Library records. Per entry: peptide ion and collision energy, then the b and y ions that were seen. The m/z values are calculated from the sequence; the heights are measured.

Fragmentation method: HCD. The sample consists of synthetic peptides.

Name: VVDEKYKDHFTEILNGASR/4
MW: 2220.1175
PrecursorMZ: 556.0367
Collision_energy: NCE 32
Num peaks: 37
175.119 8 y(1)
195.608 1 y(4)^2
199.144 15 b(2)
252.630 4 y(5)^2
262.151 17 y(2)
309.172 2 y(6)^2
314.171 6 b(3)
333.188 9 y(3)
372.189 1 b(9)^3
390.210 53 y(4)
443.214 4 b(4)
497.909 2 b(12)^3
504.252 100 y(5)
535.603 1 b(13)^3
550.946 1 y(14)^3
557.780 1 b(9)^2
571.309 2 b(5)
573.298 1 b(14)^3
617.337 14 y(6)
622.823 1 y(11)^2
631.314 5 b(10)^2
675.001 2 y(17)^3
680.336 1 y(12)^2
681.838 6 b(11)^2
708.024 1 y(18)^3
730.421 2 y(7)
734.372 4 b(6)
746.359 59 b(12)^2
802.901 47 b(13)^2
825.915 1 y(14)^2
859.443 7 b(14)^2
859.463 7 y(8)
960.511 1 y(9)
977.494 1 b(8)
1114.553 1 b(9)
1244.638 1 y(11)
1261.621 1 b(10)

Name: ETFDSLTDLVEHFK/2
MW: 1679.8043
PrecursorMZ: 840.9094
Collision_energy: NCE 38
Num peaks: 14
147.113 22 y(1)
231.098 35 b(2)
294.181 46 y(2)
431.240 100 y(3)
493.193 6 b(4)
560.283 56 y(4)
659.351 28 y(5)
772.435 35 y(6)
887.462 38 y(7)
988.510 68 y(8)
1101.594 22 y(9)
1188.626 31 y(10)
1303.653 28 y(11)
1450.721 11 y(12)

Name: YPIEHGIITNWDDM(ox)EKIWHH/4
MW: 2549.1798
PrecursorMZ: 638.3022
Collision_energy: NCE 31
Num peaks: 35
156.077 100 y(1)
261.123 7 b(2)
293.136 11 y(2)
320.658 4 b(5)^2
349.169 10 b(6)^2
360.701 1 y(5)^2
405.711 10 b(7)^2
462.253 4 b(8)^2
479.215 11 y(3)
498.740 3 y(7)^2
503.250 3 b(4)
512.777 2 b(9)^2
556.253 9 y(8)^2
569.798 2 b(10)^2
592.299 8 y(4)
613.767 13 y(9)^2
640.309 4 b(5)
683.320 5 y(16)^3
697.330 16 b(6)
706.806 19 y(10)^2
720.394 4 y(5)
726.334 2 y(17)^3
763.828 15 y(11)^2
764.029 6 y(18)^3
796.379 19 y(19)^3
810.414 24 b(7)
814.352 27 y(12)^2
849.437 2 y(6)
870.894 8 y(13)^2
923.499 7 b(8)
927.436 2 y(14)^2
955.946 5 y(15)^2
1111.499 2 y(8)
1138.589 3 b(10)
1226.526 3 y(9)

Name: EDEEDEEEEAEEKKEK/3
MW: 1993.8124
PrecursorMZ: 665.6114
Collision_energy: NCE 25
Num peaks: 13
147.113 6 y(1)
245.077 15 b(2)
276.155 7 y(2)
331.198 5 y(5)^2
374.119 6 b(3)
431.237 6 y(7)^2
495.759 9 y(8)^2
624.801 36 y(10)^2
689.323 42 y(11)^2
746.836 100 y(12)^2
811.357 56 y(13)^2
875.879 35 y(14)^2
933.392 16 y(15)^2

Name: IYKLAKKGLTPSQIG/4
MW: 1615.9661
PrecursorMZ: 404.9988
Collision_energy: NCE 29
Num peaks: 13
189.123 33 y(2)
277.155 31 b(2)
404.915 23 y(12)^3
405.260 100 b(11)^3
434.271 66 b(12)^3
476.957 16 b(13)^3
518.334 24 b(4)
558.861 78 b(10)^2
589.371 10 b(5)
607.387 9 b(11)^2
650.903 56 b(12)^2
714.932 21 b(13)^2
1116.714 18 b(10)

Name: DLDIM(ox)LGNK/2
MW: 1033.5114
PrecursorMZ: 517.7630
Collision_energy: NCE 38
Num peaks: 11
147.113 23 y(1)
229.118 100 b(2)
261.156 29 y(2)
318.177 64 y(3)
344.145 49 b(3)
431.261 65 y(4)
457.229 4 b(4)
578.297 51 y(5)
604.265 2 b(5)
691.381 31 y(6)
806.408 66 y(7)

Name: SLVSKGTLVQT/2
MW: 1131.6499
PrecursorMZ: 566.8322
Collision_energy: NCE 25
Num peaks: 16
120.066 40 y(1)
201.123 96 b(2)
248.124 51 y(2)
300.192 18 b(3)
387.224 7 b(4)
443.274 11 b(9)^2
466.774 10 y(9)^2
507.303 22 b(10)^2
515.319 9 b(5)
673.388 11 b(7)
746.441 6 y(7)
786.472 45 b(8)
833.473 45 y(8)
885.540 100 b(9)
932.541 67 y(9)
1013.599 8 b(10)

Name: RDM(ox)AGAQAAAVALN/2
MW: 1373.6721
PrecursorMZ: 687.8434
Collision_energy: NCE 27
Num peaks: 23
133.061 4 y(1)
246.145 5 y(2)
317.182 3 y(3)
373.666 2 b(7)^2
409.185 20 b(8)^2
416.250 1 y(4)
419.171 1 b(3)
444.703 54 b(9)^2
480.222 100 b(10)^2
487.287 1 y(5)
490.208 1 b(4)
529.756 63 b(11)^2
547.229 1 b(5)
565.275 31 b(12)^2
618.266 2 b(6)
621.817 2 b(13)^2
746.325 3 b(7)
817.362 5 b(8)
888.399 10 b(9)
959.436 31 b(10)
1058.505 13 b(11)
1129.542 12 b(12)
1242.626 1 b(13)

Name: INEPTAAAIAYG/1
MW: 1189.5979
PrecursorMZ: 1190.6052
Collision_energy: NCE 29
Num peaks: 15
228.134 5 b(2)
239.103 2 y(2)
310.140 5 y(3)
357.177 12 b(3)
454.230 3 b(4)
555.277 4 b(5)
565.298 2 y(6)
626.314 21 b(6)
636.335 8 y(7)
697.352 43 b(7)
768.389 100 b(8)
834.436 12 y(9)
881.473 39 b(9)
952.510 26 b(10)
1115.573 9 b(11)

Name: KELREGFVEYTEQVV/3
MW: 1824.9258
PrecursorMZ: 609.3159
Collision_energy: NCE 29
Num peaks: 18
118.086 79 y(1)
217.155 44 y(2)
258.145 5 b(2)
345.213 2 y(3)
430.735 3 b(7)^2
480.269 5 b(8)^2
527.330 2 b(4)
544.790 29 b(9)^2
626.322 51 b(10)^2
676.846 57 b(11)^2
728.359 5 y(12)^2
741.367 60 b(12)^2
805.396 100 b(13)^2
854.931 14 b(14)^2
860.462 5 b(7)
959.531 6 b(8)
1088.573 10 b(9)
1251.637 3 b(10)

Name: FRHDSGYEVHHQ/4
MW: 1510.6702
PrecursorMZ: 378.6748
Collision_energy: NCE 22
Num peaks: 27
147.076 7 y(1)
211.101 18 y(3)^2
221.121 27 b(3)^2
260.635 73 y(4)^2
278.635 41 b(4)^2
284.135 17 y(2)
304.177 11 b(2)
322.151 17 b(5)^2
350.662 23 b(6)^2
403.508 11 y(10)^3
406.688 10 y(6)^2
421.194 56 y(3)
432.193 44 b(7)^2
435.199 21 y(7)^2
441.236 11 b(3)
455.874 69 b(11)^3
478.715 32 y(8)^2
496.715 100 b(8)^2
520.263 16 y(4)
536.228 25 y(9)^2
546.249 8 b(9)^2
614.778 48 b(10)^2
649.305 14 y(5)
700.316 19 b(6)
863.379 16 b(7)
992.422 10 b(8)
1091.490 17 b(9)